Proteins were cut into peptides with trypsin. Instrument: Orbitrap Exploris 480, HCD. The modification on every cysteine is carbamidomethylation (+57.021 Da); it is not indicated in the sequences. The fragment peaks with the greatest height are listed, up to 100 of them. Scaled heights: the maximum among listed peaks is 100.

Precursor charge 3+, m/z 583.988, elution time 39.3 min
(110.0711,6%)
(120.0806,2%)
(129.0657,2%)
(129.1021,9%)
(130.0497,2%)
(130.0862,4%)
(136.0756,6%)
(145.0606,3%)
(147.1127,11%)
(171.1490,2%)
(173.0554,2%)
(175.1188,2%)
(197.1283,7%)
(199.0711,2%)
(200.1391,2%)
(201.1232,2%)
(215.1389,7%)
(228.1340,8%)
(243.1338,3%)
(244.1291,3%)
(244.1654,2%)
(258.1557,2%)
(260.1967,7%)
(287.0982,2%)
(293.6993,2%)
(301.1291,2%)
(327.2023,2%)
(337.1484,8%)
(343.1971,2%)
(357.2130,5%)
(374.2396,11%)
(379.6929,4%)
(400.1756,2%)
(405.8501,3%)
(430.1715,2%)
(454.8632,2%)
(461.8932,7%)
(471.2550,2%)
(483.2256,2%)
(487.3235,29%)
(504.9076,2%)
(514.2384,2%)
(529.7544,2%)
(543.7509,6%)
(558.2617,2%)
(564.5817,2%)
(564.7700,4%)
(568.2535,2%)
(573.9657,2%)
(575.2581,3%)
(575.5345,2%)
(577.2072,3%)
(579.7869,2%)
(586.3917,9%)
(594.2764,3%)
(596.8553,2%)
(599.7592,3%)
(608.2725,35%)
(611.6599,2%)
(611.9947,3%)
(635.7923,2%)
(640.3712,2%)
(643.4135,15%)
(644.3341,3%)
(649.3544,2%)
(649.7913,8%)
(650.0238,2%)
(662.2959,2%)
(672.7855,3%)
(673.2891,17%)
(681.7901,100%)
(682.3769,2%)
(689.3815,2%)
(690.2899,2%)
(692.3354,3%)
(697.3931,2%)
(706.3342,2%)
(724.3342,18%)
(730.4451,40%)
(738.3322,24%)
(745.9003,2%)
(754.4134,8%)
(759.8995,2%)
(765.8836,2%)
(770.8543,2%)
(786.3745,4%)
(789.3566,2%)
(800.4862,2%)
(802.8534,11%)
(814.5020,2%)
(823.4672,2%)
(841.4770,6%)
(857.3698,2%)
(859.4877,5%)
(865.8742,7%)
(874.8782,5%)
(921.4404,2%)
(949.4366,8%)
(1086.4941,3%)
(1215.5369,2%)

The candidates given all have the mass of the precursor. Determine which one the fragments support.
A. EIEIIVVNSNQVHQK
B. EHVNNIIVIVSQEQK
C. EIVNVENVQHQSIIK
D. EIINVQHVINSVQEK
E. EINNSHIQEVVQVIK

Choice E (EINNSHIQEVVQVIK). How many b and y ions match? 3 for A, 1 for B, 4 for C, 4 for D and 12 for E.

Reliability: secure, 99%
Assignments:
* 110.0711 = H immonium
* 129.1021 = y(1)-H2O
* 130.0862 = y(1)-NH3
* 147.1127 = y(1)
* 215.1389 = a(2)
* 243.1338 = b(2)
* 244.1654 = y(4)²⁺
* 260.1967 = y(2)
* 293.6993 = y(5)²⁺
* 487.3235 = y(4)
* 586.3917 = y(5)
* 596.8553 = y(10)²⁺
* 640.3712 = y(11)²⁺
* 697.3931 = y(12)²⁺
* 745.9003 = y(13)-NH3²⁺
* 754.4134 = y(13)²⁺
* 814.5020 = y(7)
Probably co-isolated: TREGNDLYHEM(+15.99)IESGVINLK/4 at m/z 584.29, with b(2) 258.1557, y(3) 374.2396, b(5) 558.2617, y(6) 643.4135, b(6) 673.2891, y(7) 730.4451, b(7) 786.3745, y(8) 859.4877, b(8) 949.4366, b(9) 1086.4941, b(10) 1215.5369